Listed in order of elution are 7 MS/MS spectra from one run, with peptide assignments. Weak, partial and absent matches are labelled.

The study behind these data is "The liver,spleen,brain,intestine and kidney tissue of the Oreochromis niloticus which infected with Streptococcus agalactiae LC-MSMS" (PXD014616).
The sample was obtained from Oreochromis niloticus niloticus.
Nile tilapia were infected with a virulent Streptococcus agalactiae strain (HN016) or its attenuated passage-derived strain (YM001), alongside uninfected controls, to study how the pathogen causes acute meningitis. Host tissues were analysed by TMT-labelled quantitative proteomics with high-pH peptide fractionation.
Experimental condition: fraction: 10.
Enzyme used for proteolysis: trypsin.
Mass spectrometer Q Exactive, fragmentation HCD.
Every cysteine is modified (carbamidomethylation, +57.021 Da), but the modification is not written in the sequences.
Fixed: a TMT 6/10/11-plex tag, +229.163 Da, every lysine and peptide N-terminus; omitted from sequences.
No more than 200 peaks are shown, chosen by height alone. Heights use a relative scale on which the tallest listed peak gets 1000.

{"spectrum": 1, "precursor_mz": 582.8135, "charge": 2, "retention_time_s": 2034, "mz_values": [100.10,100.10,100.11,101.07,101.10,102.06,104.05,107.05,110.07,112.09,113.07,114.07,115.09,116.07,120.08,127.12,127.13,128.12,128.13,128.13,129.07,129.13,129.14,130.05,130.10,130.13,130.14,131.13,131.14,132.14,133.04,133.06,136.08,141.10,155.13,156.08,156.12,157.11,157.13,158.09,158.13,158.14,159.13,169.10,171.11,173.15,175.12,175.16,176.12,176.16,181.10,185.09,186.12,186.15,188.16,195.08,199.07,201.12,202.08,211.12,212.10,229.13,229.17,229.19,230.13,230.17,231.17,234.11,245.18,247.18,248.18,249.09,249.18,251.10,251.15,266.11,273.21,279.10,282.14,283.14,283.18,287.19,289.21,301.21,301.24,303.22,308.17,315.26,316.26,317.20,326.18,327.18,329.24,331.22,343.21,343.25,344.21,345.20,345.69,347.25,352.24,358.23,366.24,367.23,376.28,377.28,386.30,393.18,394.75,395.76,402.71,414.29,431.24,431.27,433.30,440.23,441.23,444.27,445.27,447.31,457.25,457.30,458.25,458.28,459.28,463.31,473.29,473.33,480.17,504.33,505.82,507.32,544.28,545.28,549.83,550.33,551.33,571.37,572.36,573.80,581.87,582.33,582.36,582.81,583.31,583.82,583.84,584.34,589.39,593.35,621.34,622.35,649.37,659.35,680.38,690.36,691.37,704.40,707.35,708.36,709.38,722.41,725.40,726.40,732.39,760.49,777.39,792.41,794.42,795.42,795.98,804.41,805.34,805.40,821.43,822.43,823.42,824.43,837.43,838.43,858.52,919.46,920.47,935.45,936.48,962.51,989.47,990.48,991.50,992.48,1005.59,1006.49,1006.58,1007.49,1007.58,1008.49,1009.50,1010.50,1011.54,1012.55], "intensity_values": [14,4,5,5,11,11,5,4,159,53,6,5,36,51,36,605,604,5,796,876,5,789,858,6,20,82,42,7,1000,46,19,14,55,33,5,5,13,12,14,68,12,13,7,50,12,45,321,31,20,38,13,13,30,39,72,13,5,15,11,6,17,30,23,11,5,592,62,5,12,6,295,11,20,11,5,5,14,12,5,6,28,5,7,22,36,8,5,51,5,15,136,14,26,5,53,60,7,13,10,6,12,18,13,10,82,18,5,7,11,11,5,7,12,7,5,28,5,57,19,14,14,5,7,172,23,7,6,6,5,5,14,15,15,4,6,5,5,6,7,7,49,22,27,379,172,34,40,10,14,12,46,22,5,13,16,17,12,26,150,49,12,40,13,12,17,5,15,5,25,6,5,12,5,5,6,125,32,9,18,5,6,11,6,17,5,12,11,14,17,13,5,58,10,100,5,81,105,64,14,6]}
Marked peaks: y1+ +R at 175.12, y3+ +PA at 343.21, y4+ +N at 457.25, y4++ at 229.13, y5+ +S at 544.28, y6+ +Y at 707.35, b1+ +I at 343.25, b2+ +D at 458.28, b3+ +Y at 621.34, b6+ +SNP at 919.46, y1-H2O+ at 157.11, y1-NH3+ at 158.09, y3-NH3+ at 326.18, y4-NH3+ at 440.23, b4-H2O+ at 690.36, b5-H2O+ at 804.41, a1+ at 315.26, a3+ at 593.35, precursor-H2O++ at 573.80, precursor++ at 582.81, internal NPA at 283.14, internal DYSN at 480.17, immonium R-NH3 at 112.09, immonium Y at 136.08, tag ion at 230.17, tag reporter at 127.12, tag reporter at 127.13, tag reporter at 128.12, tag reporter at 128.13, tag reporter at 128.13, tag reporter at 129.13, tag reporter at 129.14, tag reporter at 130.13, tag reporter at 130.14, tag reporter at 131.13, tag reporter at 131.14, tag reporter M+1 at 132.14, y1+ M+1 at 176.12, tag ion M+1 at 231.17, a1+ M+1 at 316.26, y3-NH3+ M+1 at 327.18, y3+ M+1 at 344.21, y4-NH3+ M+1 at 441.23, y4+ M+1 at 458.25, b2+ M+1 at 459.28, precursor++ M+1 at 583.31, precursor++ M+2 at 583.82, b3+ M+1 at 622.35, b4-H2O+ M+1 at 691.37, b6+ M+1 at 920.47
Candidate: IDYSNPAR
Estimated confidence: fairly confident, 95%
Mods: only the fixed ones; Calculated mass: 1163.6138 Da; Mass error: -1.1 ppm; Bonds covered: 7 of 7; Precursor neutral mass: 1163.612 Da

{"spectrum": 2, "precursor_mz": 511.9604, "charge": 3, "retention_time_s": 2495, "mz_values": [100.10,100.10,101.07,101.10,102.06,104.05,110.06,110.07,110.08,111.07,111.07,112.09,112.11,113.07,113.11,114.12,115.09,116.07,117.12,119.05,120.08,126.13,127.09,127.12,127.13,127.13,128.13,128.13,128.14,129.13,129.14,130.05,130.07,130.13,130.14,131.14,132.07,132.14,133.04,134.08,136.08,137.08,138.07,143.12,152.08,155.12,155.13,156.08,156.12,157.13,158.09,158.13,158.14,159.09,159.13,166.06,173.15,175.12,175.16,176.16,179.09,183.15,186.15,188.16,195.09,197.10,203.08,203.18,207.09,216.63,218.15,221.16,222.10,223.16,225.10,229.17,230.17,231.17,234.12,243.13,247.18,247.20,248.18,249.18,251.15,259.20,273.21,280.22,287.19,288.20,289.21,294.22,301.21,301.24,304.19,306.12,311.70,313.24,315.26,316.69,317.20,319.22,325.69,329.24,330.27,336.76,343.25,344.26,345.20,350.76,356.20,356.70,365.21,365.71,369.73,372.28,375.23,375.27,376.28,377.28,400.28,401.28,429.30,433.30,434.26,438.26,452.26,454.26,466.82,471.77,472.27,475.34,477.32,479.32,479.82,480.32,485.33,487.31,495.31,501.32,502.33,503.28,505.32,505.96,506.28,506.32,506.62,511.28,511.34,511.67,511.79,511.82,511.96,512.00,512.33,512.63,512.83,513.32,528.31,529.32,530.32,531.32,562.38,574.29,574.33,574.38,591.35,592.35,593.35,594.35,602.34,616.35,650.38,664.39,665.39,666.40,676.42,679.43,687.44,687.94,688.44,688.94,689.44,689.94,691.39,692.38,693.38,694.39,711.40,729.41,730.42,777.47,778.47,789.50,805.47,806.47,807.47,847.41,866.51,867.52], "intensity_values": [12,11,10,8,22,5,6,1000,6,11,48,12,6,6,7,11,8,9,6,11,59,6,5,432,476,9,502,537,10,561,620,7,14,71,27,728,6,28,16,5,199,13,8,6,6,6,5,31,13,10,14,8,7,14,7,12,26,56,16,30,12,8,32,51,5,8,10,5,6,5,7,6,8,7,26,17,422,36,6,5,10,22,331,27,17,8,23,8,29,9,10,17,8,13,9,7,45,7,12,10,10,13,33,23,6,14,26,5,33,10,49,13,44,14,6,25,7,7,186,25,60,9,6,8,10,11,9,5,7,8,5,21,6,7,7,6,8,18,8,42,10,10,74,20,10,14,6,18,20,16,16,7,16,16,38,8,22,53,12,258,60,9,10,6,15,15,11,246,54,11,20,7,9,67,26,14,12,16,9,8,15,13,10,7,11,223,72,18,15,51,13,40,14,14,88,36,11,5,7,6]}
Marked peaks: y1+ +K at 376.28, y2+ +E at 505.32, y3+ +S at 592.35, y4+ +H at 729.41, y4++ at 365.21, b1+ +G at 287.19, b2+ +L at 400.28, b3+ +E at 529.32, b4+ +Y at 692.38, b5+ +L at 805.47, b6++ +H at 471.77, y2-H2O+ at 487.31, y3-H2O+ at 574.33, y4-H2O+ at 711.40, y4-H2O++ at 356.20, a1+ at 259.20, a2+ at 372.28, a3+ at 501.32, a4+ at 664.39, a5+ at 777.47, precursor-H2O+++ at 505.96, precursor-NH3+++ at 506.28, precursor+++ at 511.96, internal HS-CO at 197.10, internal HS-H2O at 207.09, internal LH-CO at 223.16, internal HS at 225.10, internal LE at 243.13, internal LH at 251.15, immonium E at 102.06, immonium H at 110.07, immonium Y at 136.08, tag ion at 230.17, tag reporter at 126.13, tag reporter at 127.12, tag reporter at 127.13, tag reporter at 127.13, tag reporter at 128.13, tag reporter at 128.13, tag reporter at 128.14, tag reporter at 129.13, tag reporter at 129.14, tag reporter at 130.13, tag reporter at 130.14, tag reporter at 131.14, immonium H M+1 at 111.07, tag reporter M+1 at 132.14, immonium Y M+1 at 137.08, tag ion M+1 at 231.17, y4-H2O++ M+1 at 356.70, y4++ M+1 at 365.71, y1+ M+1 at 377.28, b2+ M+1 at 401.28, b6++ M+1 at 472.27, a3+ M+1 at 502.33, y2+ M+1 at 506.32, b3+ M+1 at 530.32, b3+ M+2 at 531.32, y3+ M+1 at 593.35, y3+ M+2 at 594.35, a4+ M+1 at 665.39, a4+ M+2 at 666.40, b4+ M+1 at 693.38, b4+ M+2 at 694.39, y4+ M+1 at 730.42, a5+ M+1 at 778.47, b5+ M+1 at 806.47, b5+ M+2 at 807.47
Candidate: GLEYLHSEK
Estimated confidence: confident, 99%
Mods: only the fixed ones; Calculated mass: 1532.8604 Da; Mass error: -0.7 ppm; Bonds covered: 8 of 8; Precursor neutral mass: 1532.859 Da

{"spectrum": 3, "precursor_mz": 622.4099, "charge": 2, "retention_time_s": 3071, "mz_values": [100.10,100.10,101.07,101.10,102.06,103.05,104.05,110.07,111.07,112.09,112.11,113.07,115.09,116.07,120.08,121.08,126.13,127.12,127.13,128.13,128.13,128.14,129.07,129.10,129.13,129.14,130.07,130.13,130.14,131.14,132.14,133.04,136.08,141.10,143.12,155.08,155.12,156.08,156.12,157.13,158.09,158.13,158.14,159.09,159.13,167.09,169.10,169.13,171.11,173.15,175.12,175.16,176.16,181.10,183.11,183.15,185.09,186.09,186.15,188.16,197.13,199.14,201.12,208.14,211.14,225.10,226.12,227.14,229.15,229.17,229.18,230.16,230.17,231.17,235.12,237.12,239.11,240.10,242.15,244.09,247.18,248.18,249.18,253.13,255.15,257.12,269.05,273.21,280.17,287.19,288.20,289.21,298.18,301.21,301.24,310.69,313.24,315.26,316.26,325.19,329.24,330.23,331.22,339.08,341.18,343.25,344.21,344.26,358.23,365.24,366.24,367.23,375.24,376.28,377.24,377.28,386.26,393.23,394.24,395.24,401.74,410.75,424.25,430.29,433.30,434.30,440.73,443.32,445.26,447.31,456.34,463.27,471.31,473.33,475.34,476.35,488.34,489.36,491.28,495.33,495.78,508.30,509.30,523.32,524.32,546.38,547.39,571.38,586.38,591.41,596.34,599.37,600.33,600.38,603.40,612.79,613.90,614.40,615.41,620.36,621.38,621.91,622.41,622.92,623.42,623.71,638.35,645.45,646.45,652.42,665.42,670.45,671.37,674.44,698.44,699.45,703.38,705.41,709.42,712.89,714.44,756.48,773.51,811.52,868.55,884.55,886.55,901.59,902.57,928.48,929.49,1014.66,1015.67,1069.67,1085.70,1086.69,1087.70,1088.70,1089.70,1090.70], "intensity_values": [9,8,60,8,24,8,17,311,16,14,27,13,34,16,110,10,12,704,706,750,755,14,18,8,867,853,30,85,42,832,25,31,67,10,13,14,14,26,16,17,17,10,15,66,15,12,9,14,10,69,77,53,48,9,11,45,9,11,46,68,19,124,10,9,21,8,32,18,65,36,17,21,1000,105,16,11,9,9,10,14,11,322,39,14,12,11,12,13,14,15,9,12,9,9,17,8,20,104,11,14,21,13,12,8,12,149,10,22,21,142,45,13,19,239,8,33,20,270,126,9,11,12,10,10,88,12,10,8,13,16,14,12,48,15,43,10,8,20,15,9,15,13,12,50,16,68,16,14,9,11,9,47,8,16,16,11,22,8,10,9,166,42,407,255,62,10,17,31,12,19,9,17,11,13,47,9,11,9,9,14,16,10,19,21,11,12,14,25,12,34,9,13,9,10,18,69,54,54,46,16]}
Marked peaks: y1+ +K at 376.28, y2+ +G at 433.30, y3+ +I at 546.38, y4+ +V at 645.45, y5+ +Q at 773.51, b1+ +L at 343.25, b2+ +Q at 471.31, b3+ +Q at 599.37, b4+ +V at 698.44, b5+ +I at 811.52, b6+ +G at 868.55, y5-NH3+ at 756.48, y6-NH3+ at 884.55, a1+ at 315.26, a2+ at 443.32, a3+ at 571.38, a4+ at 670.45, precursor-NH3++ at 613.90, precursor++ at 622.41, immonium Q at 101.07, tag ion at 230.17, tag reporter at 126.13, tag reporter at 127.12, tag reporter at 127.13, tag reporter at 128.13, tag reporter at 128.13, tag reporter at 128.14, tag reporter at 129.13, tag reporter at 129.14, tag reporter at 130.13, tag reporter at 130.14, tag reporter at 131.14, tag reporter M+1 at 132.14, tag ion M+1 at 231.17, a1+ M+1 at 316.26, b1+ M+1 at 344.26, y1+ M+1 at 377.28, y2+ M+1 at 434.30, y3+ M+1 at 547.39, precursor-NH3++ M+1 at 614.40, precursor++ M+1 at 622.92, y4+ M+1 at 646.45, b4+ M+1 at 699.45
Candidate: LQQVIGK
Estimated confidence: leaning, 80%
Precursor neutral mass: 1242.805 Da

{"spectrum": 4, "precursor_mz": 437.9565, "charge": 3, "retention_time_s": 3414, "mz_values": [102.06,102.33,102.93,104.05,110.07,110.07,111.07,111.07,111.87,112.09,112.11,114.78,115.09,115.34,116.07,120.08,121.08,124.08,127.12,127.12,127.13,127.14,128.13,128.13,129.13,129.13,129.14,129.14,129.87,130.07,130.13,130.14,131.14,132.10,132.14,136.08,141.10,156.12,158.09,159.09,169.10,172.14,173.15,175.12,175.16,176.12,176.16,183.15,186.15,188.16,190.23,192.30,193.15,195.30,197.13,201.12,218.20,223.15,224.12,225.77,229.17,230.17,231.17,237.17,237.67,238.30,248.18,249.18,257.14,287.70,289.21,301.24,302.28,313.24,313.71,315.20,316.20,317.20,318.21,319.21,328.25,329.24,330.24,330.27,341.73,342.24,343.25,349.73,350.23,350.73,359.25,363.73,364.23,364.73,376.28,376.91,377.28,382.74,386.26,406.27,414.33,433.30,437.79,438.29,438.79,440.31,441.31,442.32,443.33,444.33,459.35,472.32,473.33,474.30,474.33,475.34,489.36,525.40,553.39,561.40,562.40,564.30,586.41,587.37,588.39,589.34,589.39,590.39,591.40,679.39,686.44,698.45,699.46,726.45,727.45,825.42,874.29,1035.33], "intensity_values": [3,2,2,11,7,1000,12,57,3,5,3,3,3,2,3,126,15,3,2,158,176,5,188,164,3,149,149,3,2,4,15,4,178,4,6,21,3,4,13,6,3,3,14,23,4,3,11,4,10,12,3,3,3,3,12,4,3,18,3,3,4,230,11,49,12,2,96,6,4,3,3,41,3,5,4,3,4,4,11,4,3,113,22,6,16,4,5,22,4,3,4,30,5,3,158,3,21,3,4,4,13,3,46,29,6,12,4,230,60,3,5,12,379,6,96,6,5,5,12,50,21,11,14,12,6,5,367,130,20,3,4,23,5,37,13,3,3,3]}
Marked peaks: y1+ +K at 376.28, y2+ +P at 473.33, y2++ at 237.17, y3+ +I at 586.41, b1+ +V at 329.24, b2+ +L at 442.32, b3+ +F at 589.39, b4+ +H at 726.45, b4++ at 363.73, y1-NH3+ at 359.25, a1+ at 301.24, a2+ at 414.33, a3+ at 561.40, a4+ at 698.45, immonium H at 110.07, immonium F at 120.08, tag ion at 230.17, tag reporter at 127.12, tag reporter at 127.12, tag reporter at 127.13, tag reporter at 127.14, tag reporter at 128.13, tag reporter at 128.13, tag reporter at 129.13, tag reporter at 129.13, tag reporter at 129.14, tag reporter at 129.14, tag reporter at 130.13, tag reporter at 130.14, tag reporter at 131.14, immonium H M+1 at 111.07, immonium F M+1 at 121.08, tag reporter M+1 at 132.14, tag ion M+1 at 231.17, y2++ M+1 at 237.67, b1+ M+1 at 330.24, b4++ M+1 at 364.23, b4++ M+2 at 364.73, y1+ M+1 at 377.28, b2+ M+1 at 443.33, b2+ M+2 at 444.33, y2+ M+1 at 474.33, y2+ M+2 at 475.34, a3+ M+1 at 562.40, b3+ M+1 at 590.39, b3+ M+2 at 591.40, a4+ M+1 at 699.46, b4+ M+1 at 727.45
Candidate: VLFHIPK
Estimated confidence: fairly confident, 90%
Mods: only the fixed ones; Calculated mass: 1310.8480 Da; Mass error: -0.3 ppm; Bonds covered: 6 of 6; Precursor neutral mass: 1310.848 Da

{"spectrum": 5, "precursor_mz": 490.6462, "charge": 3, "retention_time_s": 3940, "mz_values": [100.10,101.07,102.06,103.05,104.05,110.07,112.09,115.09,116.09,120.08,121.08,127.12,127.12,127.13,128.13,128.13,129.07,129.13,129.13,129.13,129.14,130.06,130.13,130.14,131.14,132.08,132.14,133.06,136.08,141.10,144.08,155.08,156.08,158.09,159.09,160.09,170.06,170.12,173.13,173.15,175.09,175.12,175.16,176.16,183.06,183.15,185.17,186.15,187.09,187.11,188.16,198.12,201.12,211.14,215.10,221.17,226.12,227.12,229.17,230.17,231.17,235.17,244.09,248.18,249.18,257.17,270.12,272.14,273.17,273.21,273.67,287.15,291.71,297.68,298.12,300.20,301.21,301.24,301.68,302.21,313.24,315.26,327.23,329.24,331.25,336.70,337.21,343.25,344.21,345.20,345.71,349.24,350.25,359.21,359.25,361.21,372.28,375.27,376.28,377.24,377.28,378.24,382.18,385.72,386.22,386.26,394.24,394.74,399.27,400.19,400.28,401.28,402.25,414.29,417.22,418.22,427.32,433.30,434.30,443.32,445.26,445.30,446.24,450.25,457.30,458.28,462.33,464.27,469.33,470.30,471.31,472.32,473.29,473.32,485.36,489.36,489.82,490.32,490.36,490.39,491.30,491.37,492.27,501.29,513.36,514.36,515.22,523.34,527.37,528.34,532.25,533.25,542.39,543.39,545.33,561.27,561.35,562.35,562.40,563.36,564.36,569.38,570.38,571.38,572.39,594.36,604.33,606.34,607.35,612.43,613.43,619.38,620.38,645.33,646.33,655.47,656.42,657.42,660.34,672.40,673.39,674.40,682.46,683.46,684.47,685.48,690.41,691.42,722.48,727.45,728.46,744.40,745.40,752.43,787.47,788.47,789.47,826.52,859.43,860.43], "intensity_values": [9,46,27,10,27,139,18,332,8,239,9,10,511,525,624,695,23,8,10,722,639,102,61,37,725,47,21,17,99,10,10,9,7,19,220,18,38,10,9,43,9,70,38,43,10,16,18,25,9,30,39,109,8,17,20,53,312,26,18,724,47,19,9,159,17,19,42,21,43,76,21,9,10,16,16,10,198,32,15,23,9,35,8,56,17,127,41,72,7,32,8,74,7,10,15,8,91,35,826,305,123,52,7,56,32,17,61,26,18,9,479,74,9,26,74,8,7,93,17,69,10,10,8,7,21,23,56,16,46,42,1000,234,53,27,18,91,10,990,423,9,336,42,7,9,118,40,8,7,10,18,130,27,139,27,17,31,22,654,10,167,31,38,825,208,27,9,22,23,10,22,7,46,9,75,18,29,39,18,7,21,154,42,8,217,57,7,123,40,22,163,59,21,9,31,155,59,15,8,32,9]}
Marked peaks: y1+ +K at 376.28, y2+ +W at 562.35, y3+ +Q at 690.41, y3++ at 345.71, y4+ +P at 787.47, y4++ at 394.24, b1+ +A at 301.21, b2+ +V at 400.28, b3+ +A at 471.31, b4+ +V at 570.38, b5+ +L at 683.46, y1-NH3+ at 359.25, y2-NH3+ at 545.33, y2-NH3++ at 273.17, y3-H2O+ at 672.40, y3-NH3+ at 673.39, y4-NH3++ at 385.72, a1+ at 273.21, a2+ at 372.28, a3+ at 443.32, a4+ at 542.39, a5+ at 655.47, internal LP-CO at 183.15, internal PQ-CO at 198.12, internal LP at 211.14, internal PQ at 226.12, immonium Q at 101.07, immonium W at 159.09, tag ion at 230.17, tag reporter at 127.12, tag reporter at 127.12, tag reporter at 127.13, tag reporter at 128.13, tag reporter at 128.13, tag reporter at 129.13, tag reporter at 129.13, tag reporter at 129.13, tag reporter at 129.14, tag reporter at 130.13, tag reporter at 130.14, tag reporter at 131.14, tag reporter M+1 at 132.14, immonium W M+1 at 160.09, internal PQ M+1 at 227.12, tag ion M+1 at 231.17, y2-NH3++ M+1 at 273.67, b1+ M+1 at 302.21, y1+ M+1 at 377.28, y4-NH3++ M+1 at 386.22, y4++ M+1 at 394.74, b2+ M+1 at 401.28, b3+ M+1 at 472.32, b3+ M+2 at 473.32, a4+ M+1 at 543.39, y2+ M+1 at 563.36, y2+ M+2 at 564.36, b4+ M+1 at 571.38, b4+ M+2 at 572.39, y3-NH3+ M+1 at 674.40, b5+ M+1 at 684.47, b5+ M+2 at 685.48, y3+ M+1 at 691.42, y4+ M+1 at 788.47, y4+ M+2 at 789.47
Candidate: AVAVLPQWK
Estimated confidence: confident, 99%
Mods: only the fixed ones; Calculated mass: 1468.9172 Da; Mass error: -0.3 ppm; Bonds covered: 8 of 8; Precursor neutral mass: 1468.917 Da

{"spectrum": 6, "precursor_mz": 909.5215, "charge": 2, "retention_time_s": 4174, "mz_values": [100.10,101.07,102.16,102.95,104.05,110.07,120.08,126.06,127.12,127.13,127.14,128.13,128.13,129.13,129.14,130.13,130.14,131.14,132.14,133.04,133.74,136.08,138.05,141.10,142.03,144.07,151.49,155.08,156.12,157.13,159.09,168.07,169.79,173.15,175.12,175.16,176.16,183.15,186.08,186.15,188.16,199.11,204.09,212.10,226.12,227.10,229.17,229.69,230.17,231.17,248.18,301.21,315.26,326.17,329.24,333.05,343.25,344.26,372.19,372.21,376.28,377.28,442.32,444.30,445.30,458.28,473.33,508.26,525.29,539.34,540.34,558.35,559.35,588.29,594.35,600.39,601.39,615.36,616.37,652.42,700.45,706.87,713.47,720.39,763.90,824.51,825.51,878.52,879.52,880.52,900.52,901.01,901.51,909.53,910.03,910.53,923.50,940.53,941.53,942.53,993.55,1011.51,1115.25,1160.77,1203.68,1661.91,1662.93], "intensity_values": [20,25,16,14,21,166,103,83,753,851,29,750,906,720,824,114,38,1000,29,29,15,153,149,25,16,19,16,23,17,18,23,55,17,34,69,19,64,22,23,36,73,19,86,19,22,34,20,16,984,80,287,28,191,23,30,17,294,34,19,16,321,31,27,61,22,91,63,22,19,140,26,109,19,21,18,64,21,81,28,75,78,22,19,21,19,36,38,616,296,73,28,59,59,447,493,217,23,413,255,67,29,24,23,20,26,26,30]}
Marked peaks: y1+ +K at 376.28, y2+ +Y at 539.34, y3+ +L at 652.42, y5+ +PE at 878.52, y6+ +D at 993.55, y8+ +PL at 1203.68, b1+ +I at 343.25, b2+ +T at 444.30, b3+ +N at 558.35, b4+ +G at 615.36, b6+ +PL at 825.51, b7+ +D at 940.53, b7-NH3+ at 923.50, a1+ at 315.26, precursor-H2O++ at 900.52, precursor-NH3++ at 901.01, precursor++ at 909.53, internal GP at 155.08, internal PE-CO at 199.11, internal PE at 227.10, internal PLD at 326.17, immonium Y at 136.08, tag ion at 230.17, tag reporter at 127.12, tag reporter at 127.13, tag reporter at 127.14, tag reporter at 128.13, tag reporter at 128.13, tag reporter at 129.13, tag reporter at 129.14, tag reporter at 130.13, tag reporter at 130.14, tag reporter at 131.14, tag reporter M+1 at 132.14, tag ion M+1 at 231.17, b1+ M+1 at 344.26, y1+ M+1 at 377.28, b2+ M+1 at 445.30, y2+ M+1 at 540.34, b3+ M+1 at 559.35, b4+ M+1 at 616.37, y5+ M+1 at 879.52, y5+ M+2 at 880.52, precursor-NH3++ M+1 at 901.51, precursor++ M+1 at 910.03, precursor++ M+2 at 910.53, b7+ M+1 at 941.53, b7+ M+2 at 942.53
Candidate: ITNGPLDPELYK
Estimated confidence: confident, 98%
Mods: only the fixed ones; Calculated mass: 1817.0340 Da; Mass error: -3.1 ppm; Bonds covered: 9 of 11; Precursor neutral mass: 1817.028 Da

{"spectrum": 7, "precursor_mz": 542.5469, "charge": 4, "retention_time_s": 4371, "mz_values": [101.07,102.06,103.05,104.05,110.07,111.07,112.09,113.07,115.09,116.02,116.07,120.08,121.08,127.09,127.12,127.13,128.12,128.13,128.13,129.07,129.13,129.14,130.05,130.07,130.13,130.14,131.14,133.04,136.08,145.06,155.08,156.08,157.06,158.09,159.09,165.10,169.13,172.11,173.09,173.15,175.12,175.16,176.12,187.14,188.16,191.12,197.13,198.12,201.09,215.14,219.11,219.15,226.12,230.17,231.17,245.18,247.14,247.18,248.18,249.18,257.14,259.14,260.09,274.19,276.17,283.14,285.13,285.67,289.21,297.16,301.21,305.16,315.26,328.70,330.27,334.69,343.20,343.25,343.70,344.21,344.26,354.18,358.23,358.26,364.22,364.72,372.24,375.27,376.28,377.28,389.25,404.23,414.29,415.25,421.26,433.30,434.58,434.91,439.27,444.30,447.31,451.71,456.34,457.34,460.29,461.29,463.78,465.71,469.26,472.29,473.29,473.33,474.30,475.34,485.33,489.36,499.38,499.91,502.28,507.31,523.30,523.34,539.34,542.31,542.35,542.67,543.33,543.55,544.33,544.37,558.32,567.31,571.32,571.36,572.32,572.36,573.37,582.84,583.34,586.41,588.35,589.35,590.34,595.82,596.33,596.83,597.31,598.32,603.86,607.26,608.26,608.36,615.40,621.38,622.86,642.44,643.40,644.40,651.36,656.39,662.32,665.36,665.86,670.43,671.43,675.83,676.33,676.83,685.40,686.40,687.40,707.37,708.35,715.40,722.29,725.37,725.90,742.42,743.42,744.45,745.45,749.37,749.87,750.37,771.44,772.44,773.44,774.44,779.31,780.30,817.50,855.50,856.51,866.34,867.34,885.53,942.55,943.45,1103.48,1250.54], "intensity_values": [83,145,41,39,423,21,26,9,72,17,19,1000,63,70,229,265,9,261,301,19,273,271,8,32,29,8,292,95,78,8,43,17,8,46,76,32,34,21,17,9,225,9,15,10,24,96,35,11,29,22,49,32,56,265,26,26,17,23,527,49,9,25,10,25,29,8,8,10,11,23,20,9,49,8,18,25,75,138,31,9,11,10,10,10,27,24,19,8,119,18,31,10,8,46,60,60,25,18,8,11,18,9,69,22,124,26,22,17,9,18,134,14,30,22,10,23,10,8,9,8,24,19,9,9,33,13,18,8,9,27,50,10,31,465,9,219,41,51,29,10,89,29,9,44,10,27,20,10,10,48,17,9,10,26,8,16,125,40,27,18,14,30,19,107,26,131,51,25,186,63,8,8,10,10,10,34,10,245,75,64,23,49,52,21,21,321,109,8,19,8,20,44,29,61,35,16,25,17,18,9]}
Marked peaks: -
Candidate: no reliable match
Precursor neutral mass: 2166.158 Da